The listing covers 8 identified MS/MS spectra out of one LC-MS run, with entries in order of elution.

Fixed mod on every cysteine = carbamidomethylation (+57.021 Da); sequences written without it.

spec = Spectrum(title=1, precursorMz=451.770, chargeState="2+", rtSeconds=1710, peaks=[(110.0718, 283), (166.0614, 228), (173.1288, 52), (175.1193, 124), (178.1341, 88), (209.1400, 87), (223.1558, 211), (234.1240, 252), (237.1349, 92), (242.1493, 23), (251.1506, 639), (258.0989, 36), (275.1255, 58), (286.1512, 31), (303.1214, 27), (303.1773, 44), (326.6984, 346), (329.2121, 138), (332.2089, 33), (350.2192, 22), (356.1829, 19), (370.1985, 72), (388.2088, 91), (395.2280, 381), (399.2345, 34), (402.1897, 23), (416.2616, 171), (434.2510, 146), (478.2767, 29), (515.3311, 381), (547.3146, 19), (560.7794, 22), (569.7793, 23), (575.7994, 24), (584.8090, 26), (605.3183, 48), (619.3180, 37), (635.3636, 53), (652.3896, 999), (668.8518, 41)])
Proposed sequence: LHHVLQR
Confidence in the match: 0.99
PTMs: none
Theoretical neutral mass: 901.5246 Da
Precursor neutral mass: 901.525 Da
Fragment ions: {"175.1193": "y1", "303.1773": "y2", "416.2616": "y3", "515.3311": "y4", "652.3896": "y5", "326.6984": "y5++", "395.2280": "y6++", "251.1506": "b2", "388.2088": "b3", "286.1512": "y2-NH3", "399.2345": "y3-NH3", "635.3636": "y5-NH3", "370.1985": "b3-H2O", "223.1558": "a2", "209.1400": "internal-HV-CO", "237.1349": "internal-HV", "242.1493": "internal-LQ", "275.1255": "internal-HH", "350.2192": "internal-HVL", "478.2767": "internal-HVLQ", "110.0718": "imm H"}

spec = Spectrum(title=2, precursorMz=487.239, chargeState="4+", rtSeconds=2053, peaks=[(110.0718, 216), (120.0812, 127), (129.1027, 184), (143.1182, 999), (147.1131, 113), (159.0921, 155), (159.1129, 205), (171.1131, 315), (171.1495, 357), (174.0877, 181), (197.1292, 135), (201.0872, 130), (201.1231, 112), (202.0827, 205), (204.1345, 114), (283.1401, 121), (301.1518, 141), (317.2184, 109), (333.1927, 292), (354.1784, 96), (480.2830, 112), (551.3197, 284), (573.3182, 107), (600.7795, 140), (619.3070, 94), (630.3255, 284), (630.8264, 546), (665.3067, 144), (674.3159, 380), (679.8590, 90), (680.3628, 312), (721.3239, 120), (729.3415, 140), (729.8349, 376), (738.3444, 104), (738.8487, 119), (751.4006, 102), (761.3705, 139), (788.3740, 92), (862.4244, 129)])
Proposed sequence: AVNSVQFSNHTGYAHWK
Confidence in the match: 0.99
PTMs: none
Theoretical neutral mass: 1944.9231 Da
Precursor neutral mass: 1944.927 Da
Fragment ions: {"147.1131": "y1", "333.1927": "y2", "761.3705": "y6", "862.4244": "y7", "600.7795": "y10++", "674.3159": "y11++", "738.3444": "y12++", "171.1131": "b2", "738.8487": "b14++", "129.1027": "y1-H2O", "665.3067": "y11-H2O++", "729.3415": "y12-H2O++", "354.1784": "b4-H2O", "143.1182": "a2", "174.0877": "internal-NS-CO", "202.0827": "internal-NS", "283.1401": "internal-VNS-H2O", "301.1518": "internal-VNS", "110.0718": "imm H", "120.0812": "imm F", "159.0921": "imm W"}

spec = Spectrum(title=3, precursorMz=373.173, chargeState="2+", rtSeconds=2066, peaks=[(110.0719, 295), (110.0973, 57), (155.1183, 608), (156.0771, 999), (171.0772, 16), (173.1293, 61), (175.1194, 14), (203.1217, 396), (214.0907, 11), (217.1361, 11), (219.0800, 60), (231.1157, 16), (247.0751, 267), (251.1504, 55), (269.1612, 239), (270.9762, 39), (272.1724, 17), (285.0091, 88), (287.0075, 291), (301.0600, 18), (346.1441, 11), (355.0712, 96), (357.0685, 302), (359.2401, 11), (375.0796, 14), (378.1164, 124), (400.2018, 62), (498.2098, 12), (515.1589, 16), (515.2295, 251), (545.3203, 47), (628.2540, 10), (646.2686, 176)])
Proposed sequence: VMDMLH
Confidence in the match: 0.99
PTMs: none
Theoretical neutral mass: 744.3299 Da
Precursor neutral mass: 744.331 Da
Fragment ions: {"156.0771": "y1", "269.1612": "y2", "400.2018": "y3", "515.2295": "y4", "646.2686": "y5", "231.1157": "b2", "346.1441": "b3", "251.1504": "y2-H2O", "628.2540": "y5-H2O", "203.1217": "a2", "219.0800": "internal-MD-CO", "247.0751": "internal-MD", "378.1164": "internal-MDM", "110.0719": "imm H"}

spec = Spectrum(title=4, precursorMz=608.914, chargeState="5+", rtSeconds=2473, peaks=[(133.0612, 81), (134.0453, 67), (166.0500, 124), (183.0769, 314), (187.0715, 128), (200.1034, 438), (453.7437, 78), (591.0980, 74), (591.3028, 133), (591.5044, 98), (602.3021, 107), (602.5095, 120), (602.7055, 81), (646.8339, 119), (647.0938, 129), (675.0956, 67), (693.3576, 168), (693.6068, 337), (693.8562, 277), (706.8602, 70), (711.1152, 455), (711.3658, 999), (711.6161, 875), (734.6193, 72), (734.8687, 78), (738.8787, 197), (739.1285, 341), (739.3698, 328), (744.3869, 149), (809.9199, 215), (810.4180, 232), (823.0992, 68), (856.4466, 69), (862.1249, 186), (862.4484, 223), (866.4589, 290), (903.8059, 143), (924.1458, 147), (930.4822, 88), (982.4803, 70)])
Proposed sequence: AQAGEGVRPSPMQLELRMVQSKRDIED
Confidence in the match: 0.90
PTMs: none
Theoretical neutral mass: 3039.5230 Da
Precursor neutral mass: 3039.534 Da
Fragment ions: {"134.0453": "y1", "862.4484": "y7", "809.9199": "y13++", "930.4822": "y15++", "862.1249": "y22+++", "924.1458": "y24+++", "200.1034": "b2", "866.4589": "b9", "591.3028": "b12++", "602.3021": "y10-NH3++", "183.0769": "b2-NH3", "810.4180": "y13++ isotope"}

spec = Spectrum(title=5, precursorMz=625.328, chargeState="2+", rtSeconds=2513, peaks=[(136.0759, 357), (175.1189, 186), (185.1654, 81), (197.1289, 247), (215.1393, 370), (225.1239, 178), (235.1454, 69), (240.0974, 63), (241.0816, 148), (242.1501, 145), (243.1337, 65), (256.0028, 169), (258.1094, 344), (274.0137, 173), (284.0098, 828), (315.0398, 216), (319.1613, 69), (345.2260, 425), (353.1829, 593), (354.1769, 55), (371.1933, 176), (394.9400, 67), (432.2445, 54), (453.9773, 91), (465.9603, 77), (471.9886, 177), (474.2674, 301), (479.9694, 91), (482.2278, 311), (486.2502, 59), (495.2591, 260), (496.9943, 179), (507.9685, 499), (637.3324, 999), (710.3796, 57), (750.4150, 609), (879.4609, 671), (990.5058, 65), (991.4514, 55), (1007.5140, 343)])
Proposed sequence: ELQELYEGLR
Confidence in the match: 0.99
PTMs: none
Theoretical neutral mass: 1248.6350 Da
Precursor neutral mass: 1248.641 Da
Fragment ions: {"175.1189": "y1", "345.2260": "y3", "474.2674": "y4", "637.3324": "y5", "750.4150": "y6", "879.4609": "y7", "1007.5140": "y8", "243.1337": "b2", "371.1933": "b3", "495.2591": "y8-H2O++", "225.1239": "b2-H2O", "353.1829": "b3-H2O", "482.2278": "b4-H2O", "215.1393": "a2", "240.0974": "internal-QE-H2O", "242.1501": "internal-LQ", "258.1094": "internal-QE", "136.0759": "imm Y"}

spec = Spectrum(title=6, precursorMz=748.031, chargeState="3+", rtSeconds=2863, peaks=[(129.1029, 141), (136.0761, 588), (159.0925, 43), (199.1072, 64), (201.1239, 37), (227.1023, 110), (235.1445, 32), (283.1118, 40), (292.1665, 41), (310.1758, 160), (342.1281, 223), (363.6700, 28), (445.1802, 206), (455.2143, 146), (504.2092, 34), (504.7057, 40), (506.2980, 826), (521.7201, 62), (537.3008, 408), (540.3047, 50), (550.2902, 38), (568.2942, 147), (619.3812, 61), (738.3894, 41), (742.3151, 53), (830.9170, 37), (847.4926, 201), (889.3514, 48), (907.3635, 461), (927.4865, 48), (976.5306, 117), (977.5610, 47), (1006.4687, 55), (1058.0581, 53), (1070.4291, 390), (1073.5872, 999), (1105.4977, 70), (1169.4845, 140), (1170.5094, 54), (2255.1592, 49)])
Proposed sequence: KWDGEGSM(ox)YVPEDLLPVYK
Confidence in the match: 0.90
PTMs: oxidation on M8
Theoretical neutral mass: 2241.0664 Da
Precursor neutral mass: 2241.071 Da
Fragment ions: {"310.1758": "y2", "506.2980": "y4", "619.3812": "y5", "847.4926": "y7", "976.5306": "y8", "1073.5872": "y9", "537.3008": "y9++", "907.3635": "b8", "1070.4291": "b9", "1169.4845": "b10", "129.1029": "y1-H2O", "292.1665": "y2-H2O", "742.3151": "b7-H2O", "889.3514": "b8-H2O", "445.1802": "b8-H2O++", "1105.4977": "b10-CH4SO", "199.1072": "internal-PE-CO", "227.1023": "internal-PE", "342.1281": "internal-PED", "455.2143": "internal-PEDL", "568.2942": "internal-PEDLL", "136.0761": "imm Y", "159.0925": "imm W"}

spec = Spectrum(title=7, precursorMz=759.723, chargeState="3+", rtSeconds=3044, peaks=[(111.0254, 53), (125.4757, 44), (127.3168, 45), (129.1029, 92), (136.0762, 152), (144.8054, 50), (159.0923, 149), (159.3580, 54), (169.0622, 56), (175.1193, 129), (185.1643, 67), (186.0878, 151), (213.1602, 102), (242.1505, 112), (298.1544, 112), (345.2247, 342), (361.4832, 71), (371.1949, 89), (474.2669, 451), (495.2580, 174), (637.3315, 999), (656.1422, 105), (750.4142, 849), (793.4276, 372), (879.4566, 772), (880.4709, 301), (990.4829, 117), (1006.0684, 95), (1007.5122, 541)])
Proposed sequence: WKGQVLNSDELQELYEGLR
Confidence in the match: 0.90
PTMs: none
Theoretical neutral mass: 2276.1437 Da
Precursor neutral mass: 2276.147 Da
Fragment ions: {"175.1193": "y1", "345.2247": "y3", "474.2669": "y4", "637.3315": "y5", "750.4142": "y6", "879.4566": "y7", "1007.5122": "y8", "990.4829": "y8-NH3", "495.2580": "y8-H2O++", "298.1544": "b2-NH3", "185.1643": "internal-VL-CO", "186.0878": "internal-GQ", "213.1602": "internal-VL", "242.1505": "internal-LQ", "371.1949": "internal-ELQ", "136.0762": "imm Y", "159.0923": "imm W"}

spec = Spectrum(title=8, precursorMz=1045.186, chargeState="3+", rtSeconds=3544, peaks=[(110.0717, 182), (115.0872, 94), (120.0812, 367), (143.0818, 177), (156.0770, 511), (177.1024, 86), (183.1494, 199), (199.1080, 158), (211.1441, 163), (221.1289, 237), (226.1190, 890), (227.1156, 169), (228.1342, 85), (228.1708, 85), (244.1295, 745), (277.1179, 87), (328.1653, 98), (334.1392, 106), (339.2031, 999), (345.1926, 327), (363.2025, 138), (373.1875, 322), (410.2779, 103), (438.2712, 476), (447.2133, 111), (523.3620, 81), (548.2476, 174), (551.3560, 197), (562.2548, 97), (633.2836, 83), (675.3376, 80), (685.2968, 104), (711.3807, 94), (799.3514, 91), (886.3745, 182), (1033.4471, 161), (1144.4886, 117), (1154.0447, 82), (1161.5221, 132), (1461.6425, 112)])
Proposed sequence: AATFPLQVLGFEIDAVNSVQFSNHTGYAH
Confidence in the match: 0.90
PTMs: none
Theoretical neutral mass: 3132.5305 Da
Precursor neutral mass: 3132.536 Da
Fragment ions: {"156.0770": "y1", "227.1156": "y2", "548.2476": "y5", "685.2968": "y6", "799.3514": "y7", "886.3745": "y8", "1033.4471": "y9", "1161.5221": "y10", "1461.6425": "y13", "143.0818": "b2", "244.1295": "b3", "1144.4886": "y10-NH3", "226.1190": "b3-H2O", "373.1875": "b4-H2O", "711.3807": "b7-H2O", "115.0872": "a2", "183.1494": "internal-PL-CO", "211.1441": "internal-PL", "228.1342": "internal-QV", "277.1179": "internal-FE", "334.1392": "internal-GFE", "339.2031": "internal-PLQ", "438.2712": "internal-PLQV", "551.3560": "internal-PLQVL", "110.0717": "imm H", "120.0812": "imm F"}

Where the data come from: This one is from Homo sapiens. Fragmentation technique: HCD.